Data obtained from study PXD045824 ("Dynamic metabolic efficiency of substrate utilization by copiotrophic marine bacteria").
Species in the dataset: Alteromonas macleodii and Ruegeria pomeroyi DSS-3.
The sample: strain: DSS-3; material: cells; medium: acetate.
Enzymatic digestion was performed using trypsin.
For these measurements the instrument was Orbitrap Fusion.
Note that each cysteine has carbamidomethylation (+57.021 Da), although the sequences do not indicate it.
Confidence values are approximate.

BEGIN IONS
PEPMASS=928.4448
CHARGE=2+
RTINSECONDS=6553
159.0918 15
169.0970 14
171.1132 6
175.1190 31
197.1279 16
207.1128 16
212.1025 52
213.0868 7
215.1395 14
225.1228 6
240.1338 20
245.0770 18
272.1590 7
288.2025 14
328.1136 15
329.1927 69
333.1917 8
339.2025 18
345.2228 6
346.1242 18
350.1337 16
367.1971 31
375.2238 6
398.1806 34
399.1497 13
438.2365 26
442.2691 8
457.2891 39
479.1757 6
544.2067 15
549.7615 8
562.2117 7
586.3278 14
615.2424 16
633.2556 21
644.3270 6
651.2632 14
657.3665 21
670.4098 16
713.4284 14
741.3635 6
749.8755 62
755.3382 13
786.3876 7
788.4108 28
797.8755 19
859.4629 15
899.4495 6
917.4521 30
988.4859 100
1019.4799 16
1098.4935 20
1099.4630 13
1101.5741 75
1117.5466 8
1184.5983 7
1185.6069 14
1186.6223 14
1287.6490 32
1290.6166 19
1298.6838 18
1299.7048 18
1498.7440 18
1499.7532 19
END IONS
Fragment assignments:
  988.4859 y9
  1101.5741 y10
  329.1927 y3
  749.8755 y13²⁺
  212.1025 internal PN
  457.2891 y4
  398.1806 internal PNW
  1287.6490 y11
  175.1190 y1
  917.4521 y8
  788.4108 y7
  657.3665 y6
  1499.7532 y13 isotope
  1498.7440 y13
  159.0918 imm. W
  215.1395 a2
  586.3278 y5
  755.3382 b6
  213.0868 internal DP
  899.4495 y8-H2O
  741.3635 y13-NH3²⁺
  644.3270 y11²⁺
  225.1228 b2-H2O
Best candidate: ELDPNWLAEMAEKPGR
Assignment confidence: highly likely, 90%
Precursor error: -9.9 ppm; Bonds covered: 11 of 15; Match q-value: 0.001; Protein's organism: Ruegeria pomeroyi; Measured neutral mass: 1854.875 Da; Residues whose order the peaks leave open: E1-D3, P4-N5, P14-G15